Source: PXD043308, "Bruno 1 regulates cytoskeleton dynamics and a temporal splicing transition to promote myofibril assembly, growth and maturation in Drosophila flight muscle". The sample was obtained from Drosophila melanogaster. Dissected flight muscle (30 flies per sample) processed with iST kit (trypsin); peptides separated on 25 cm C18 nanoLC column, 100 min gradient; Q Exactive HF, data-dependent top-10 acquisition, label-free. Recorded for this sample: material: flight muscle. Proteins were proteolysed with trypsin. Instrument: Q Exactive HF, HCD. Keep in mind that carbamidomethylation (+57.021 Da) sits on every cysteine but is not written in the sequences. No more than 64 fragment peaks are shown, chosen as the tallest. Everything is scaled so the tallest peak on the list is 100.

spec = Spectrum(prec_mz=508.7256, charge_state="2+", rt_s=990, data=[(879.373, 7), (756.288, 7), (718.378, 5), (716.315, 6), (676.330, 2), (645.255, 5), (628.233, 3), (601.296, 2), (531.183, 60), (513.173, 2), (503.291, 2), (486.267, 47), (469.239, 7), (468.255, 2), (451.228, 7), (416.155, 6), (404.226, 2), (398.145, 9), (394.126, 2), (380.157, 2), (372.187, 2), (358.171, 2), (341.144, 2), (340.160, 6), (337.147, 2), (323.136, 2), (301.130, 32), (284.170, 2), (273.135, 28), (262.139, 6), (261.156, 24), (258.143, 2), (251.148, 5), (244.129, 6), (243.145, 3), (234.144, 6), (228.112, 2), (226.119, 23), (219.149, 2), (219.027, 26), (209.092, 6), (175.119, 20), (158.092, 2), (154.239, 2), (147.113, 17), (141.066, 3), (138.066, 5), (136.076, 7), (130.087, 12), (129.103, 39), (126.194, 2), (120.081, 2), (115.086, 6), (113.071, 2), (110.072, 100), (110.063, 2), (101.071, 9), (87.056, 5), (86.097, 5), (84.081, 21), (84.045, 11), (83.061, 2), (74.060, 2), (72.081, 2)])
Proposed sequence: HYDDPQNK
How sure: confident
Could also be: none
Modified residues: none; Matched intensity: 78%; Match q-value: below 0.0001; Protein match: GH01724p (p47, Q7K3Z3); Organism: Drosophila melanogaster; Measured neutral mass: 1015.437 Da; Residues the ladder does not order: none
Peak labels: 84.045 -> imm(Q-NH3) | 84.081 -> imm(K-NH3) | 87.056 -> imm(N) | 101.071 -> imm(Q) | 110.072 -> imm(H) | 129.103 -> y1-H2O | 130.087 -> y1-NH3 | 136.076 -> imm(Y) | 147.113 -> y1 | 226.119 -> PQ internal | 243.145 -> y2-H2O | 244.129 -> y2-NH3 | 261.156 -> y2 | 273.135 -> a2 | 301.130 -> b2 | 340.160 -> PQN internal | 341.144 -> DPQ internal | 372.187 -> y3-NH3 | 394.126 -> YDD internal | 398.145 -> b3-H2O | 416.155 -> b3 | 468.255 -> y4-H2O | 469.239 -> y4-NH3 | 486.267 -> y4 | 513.173 -> b4-H2O | 531.183 -> b4 | 601.296 -> y5 | 628.233 -> b5 | 716.315 -> y6 | 756.288 -> b6 | 879.373 -> y7